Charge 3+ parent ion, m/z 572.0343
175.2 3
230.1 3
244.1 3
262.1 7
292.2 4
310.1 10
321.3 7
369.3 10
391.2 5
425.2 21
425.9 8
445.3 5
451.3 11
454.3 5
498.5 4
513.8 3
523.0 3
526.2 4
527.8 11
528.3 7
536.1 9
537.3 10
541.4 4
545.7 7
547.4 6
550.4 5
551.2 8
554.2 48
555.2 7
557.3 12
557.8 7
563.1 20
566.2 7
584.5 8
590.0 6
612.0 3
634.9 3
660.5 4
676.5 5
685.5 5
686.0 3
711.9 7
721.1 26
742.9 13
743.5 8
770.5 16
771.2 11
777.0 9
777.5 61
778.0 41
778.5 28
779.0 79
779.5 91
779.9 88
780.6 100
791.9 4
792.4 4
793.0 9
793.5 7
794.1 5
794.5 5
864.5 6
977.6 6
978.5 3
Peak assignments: 175.2: y1 +R, 547.4: y5, 660.5: y6 +I, 864.5: y8 +GF, 977.6: y9 +L, 369.3: b1^2 +(tmtpro)-K(tmtpro), 425.9: b2^2 +L, 527.8: b4^2 +GF, 584.5: b5^2 +I, 634.9: b6^2 +T, 685.5: b7^2 +T, 721.1: b8^2 +A, 770.5: b9^2 +V, 978.5: y9 iso1
Putative IDs:
#1 (tmtpro)-K(tmtpro)LGFITTAVR (90%)
Elemental formula: C67[13C]14H138N16[15N]4O19
Precursor error: +0.7 ppm
Intensity explained: 12%
Cleavages seen: 8 of 9
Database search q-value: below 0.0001
Source protein: Folate-dependent protein for Fe/S cluster synthesis/repair in oxidative stress (KY5_3783c, A0A291QAS6)
Residues: 275-284
Protein's organism: Streptomyces formicae
Measured neutral mass: 1713.081 Da
Order taken from the database: G3-F4

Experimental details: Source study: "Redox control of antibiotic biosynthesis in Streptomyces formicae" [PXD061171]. The specimen is from Streptomyces formicae. Sample conditions: material: whole-cell biomass; medium: SFM agar; time: 5 days growth. Proteolytic enzyme: trypsin. Acquisition details: instrument Orbitrap Eclipse, fragmentation CID. Expect fragment mass errors of up to 0.5 m/z.